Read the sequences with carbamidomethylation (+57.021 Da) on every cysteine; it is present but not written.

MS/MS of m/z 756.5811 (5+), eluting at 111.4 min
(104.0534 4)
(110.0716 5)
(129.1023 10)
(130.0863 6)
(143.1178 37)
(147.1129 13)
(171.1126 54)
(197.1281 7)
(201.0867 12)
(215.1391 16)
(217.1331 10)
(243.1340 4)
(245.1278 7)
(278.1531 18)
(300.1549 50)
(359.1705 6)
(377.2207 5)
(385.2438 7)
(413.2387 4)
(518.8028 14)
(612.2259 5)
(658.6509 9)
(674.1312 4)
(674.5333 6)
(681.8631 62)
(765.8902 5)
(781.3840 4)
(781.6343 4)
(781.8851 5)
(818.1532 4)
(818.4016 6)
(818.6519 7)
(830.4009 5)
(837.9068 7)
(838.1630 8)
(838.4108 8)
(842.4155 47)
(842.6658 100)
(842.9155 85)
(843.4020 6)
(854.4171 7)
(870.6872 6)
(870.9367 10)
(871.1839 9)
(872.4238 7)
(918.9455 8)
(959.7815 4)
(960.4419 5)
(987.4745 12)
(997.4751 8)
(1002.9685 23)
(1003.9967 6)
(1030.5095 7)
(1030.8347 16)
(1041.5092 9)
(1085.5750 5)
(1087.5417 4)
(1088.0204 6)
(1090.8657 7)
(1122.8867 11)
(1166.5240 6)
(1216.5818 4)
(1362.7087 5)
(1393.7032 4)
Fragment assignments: y1 (147.1129), y2 (278.1531), y3 (377.2207), y8^2+ (518.8028), y11 (1362.7087), y11^2+ (681.8631), y14^2+ (854.4171), y15^2+ (918.9455), y16^2+ (987.4745), y16^3+ (658.6509), y18^2+ (1087.5417), y26^3+ (1041.5092), y28^3+ (1122.8867), b2 (171.1126), b3 (300.1549), b4 (413.2387), y1-H2O (129.1023), y1-NH3 (130.0863), b15-NH3^2+ (838.4108), a2 (143.1178), a4 (385.2438), internal-PFN (359.1705), immonium M (104.0534), immonium H (110.0716)
Sequence: VAEIPFNSTNKYQLSIHETEDPNDNRYLLVMK, fairly confident
Formula: C167H260N44O54S | Precursor mass error: +0.5 ppm | Intensity explained: 43% | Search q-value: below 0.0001 | Source protein: Sodium/potassium-transporting ATPase subunit alpha-3 (Atp1a3, Q6PIC6) | Protein's organism: Mus musculus | Measured neutral mass: 3777.869 Da | Order not fixed by the main ion series: V1-A2, P5-F6, N7-L14, S15-I16, T19-D21, P22-D24, N25-L29

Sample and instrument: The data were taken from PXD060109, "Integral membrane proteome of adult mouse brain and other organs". The sample originates from Mus musculus. The sample: genotype: wild type; material: forebrain; extract: integral membrane fraction (carbonate-extracted); time: adult. The enzyme used for digestion was trypsin.